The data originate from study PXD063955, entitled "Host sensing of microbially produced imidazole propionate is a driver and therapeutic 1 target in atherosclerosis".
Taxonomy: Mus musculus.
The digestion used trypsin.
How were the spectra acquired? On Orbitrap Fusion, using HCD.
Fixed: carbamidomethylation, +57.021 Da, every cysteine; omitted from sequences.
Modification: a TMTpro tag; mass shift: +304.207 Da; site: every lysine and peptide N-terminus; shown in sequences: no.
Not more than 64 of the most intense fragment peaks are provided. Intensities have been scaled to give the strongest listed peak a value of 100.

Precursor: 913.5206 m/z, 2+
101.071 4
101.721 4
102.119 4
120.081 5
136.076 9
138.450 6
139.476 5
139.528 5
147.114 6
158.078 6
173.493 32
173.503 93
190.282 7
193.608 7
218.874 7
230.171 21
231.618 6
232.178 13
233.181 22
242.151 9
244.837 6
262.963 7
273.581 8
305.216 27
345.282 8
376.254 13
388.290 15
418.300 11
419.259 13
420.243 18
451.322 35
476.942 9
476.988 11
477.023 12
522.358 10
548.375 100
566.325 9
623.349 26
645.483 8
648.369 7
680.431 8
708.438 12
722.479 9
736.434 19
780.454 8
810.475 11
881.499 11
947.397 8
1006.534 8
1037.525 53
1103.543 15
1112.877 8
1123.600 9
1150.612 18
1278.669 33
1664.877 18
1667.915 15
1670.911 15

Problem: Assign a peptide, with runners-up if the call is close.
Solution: NFGIGQ(+0.98)DIQPK 0.95

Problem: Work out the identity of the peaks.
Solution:
548.375,y(2)
1037.525,b(7)
451.322,y(1)
1278.669,b(9)
305.216,cleaved tag
623.349,b(3)
736.434,b(4)
1150.612,b(8)
419.259,b(1)
708.438,a(4)
566.325,b(2)
120.081,imm F
101.071,imm Q